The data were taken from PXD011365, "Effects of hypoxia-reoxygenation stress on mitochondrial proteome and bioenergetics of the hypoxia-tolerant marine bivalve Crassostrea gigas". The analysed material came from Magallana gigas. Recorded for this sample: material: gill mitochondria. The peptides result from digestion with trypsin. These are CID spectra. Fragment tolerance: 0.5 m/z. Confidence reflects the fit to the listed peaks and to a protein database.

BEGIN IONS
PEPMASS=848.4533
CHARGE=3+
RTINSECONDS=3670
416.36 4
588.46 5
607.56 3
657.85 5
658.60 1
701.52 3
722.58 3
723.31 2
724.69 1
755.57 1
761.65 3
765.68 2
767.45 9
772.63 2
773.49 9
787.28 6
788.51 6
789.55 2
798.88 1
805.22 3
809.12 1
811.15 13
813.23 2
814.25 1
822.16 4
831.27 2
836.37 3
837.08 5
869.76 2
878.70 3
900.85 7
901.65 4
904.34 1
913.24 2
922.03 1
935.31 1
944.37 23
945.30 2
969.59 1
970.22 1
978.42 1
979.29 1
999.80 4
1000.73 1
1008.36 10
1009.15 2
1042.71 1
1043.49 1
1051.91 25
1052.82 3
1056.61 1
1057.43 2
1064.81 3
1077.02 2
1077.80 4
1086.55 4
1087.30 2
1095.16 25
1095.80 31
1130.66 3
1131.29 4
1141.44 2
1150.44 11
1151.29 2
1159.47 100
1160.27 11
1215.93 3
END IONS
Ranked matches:
- ILGASSQSNLEETGRVLSIGDGIAR (almost certain)
Modified residues: none; Formula: C106H183N33O39; Calculated monoisotopic mass: 2542.3351 Da; Precursor error: +1.2 ppm; Matched intensity: 64%; Cleavages seen: 15 of 24; Observed mass: 2542.338 Da
Fragment ions: 416.36 y4, 588.46 y6 +GD, 701.52 y7 +I, 788.51 y8 +S, 607.56 y12^2, 722.58 y14^2 +ET, 787.28 y15^2 +E, 944.37 y18^2 +SNL, 1008.36 y19^2 +Q, 1051.91 y20^2 +S, 1095.16 y21^2 +S, 1130.66 y22^2 +A, 1159.47 y23^2 +G, 773.49 y23^3, 1215.93 y24^2 +L, 811.15 y24^3, 822.16 b16^2, 878.70 b17^2 +L, 1064.81 b21^2, 767.45 y23-H2O^3 or y23-NH3^3, 789.55 y8+i